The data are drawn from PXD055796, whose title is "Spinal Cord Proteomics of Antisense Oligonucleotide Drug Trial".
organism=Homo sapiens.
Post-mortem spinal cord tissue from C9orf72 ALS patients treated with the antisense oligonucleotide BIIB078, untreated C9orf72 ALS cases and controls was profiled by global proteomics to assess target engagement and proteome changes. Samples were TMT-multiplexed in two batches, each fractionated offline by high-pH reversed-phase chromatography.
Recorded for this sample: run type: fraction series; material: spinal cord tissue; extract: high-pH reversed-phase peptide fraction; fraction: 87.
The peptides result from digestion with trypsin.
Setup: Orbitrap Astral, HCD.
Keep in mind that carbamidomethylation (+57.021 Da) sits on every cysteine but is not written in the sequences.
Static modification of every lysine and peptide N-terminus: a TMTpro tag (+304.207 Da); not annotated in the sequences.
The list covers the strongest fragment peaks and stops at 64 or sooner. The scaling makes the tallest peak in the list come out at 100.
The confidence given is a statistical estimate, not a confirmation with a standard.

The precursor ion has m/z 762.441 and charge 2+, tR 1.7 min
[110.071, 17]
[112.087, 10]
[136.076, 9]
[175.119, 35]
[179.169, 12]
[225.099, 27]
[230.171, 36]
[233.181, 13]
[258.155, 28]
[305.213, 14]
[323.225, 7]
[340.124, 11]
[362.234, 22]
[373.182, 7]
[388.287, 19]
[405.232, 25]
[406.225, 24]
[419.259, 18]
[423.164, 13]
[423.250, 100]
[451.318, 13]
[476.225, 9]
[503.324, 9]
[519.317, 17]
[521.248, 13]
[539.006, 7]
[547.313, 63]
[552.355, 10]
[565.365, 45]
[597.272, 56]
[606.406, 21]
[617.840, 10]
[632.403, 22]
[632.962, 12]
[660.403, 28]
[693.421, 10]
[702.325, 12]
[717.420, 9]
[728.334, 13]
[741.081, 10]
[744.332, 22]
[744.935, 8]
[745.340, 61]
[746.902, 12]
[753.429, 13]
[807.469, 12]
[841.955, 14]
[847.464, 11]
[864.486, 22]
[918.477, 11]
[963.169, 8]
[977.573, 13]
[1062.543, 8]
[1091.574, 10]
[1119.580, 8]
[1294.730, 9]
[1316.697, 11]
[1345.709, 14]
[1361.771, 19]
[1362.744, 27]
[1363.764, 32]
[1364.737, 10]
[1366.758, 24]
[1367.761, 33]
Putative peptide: NQIGNQNK - confident
Mods: only the fixed ones
Chemical formula: C52[13C]14H112N16[15N]4O20
Intensity explained: 25%
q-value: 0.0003
Source protein: Early endosome antigen 1 (EEA1, Q15075)
Location: 1068-1075
Order not fixed by the main ion series: none
Matched peaks: 305.21 (intact tag) | 419.26 (b1+) | 451.32 (y1+) | 519.32 (a2+) | 547.31 (b2+) | 565.37 (y2+) | 632.40 (a3+) | 660.40 (b3+) | 693.42 (y3+) | 717.42 (b4+) | 753.43 (precursor-H2O++) | 807.47 (y4+) | 847.46 (y5-NH3+) | 864.49 (y5+) | 977.57 (y6+)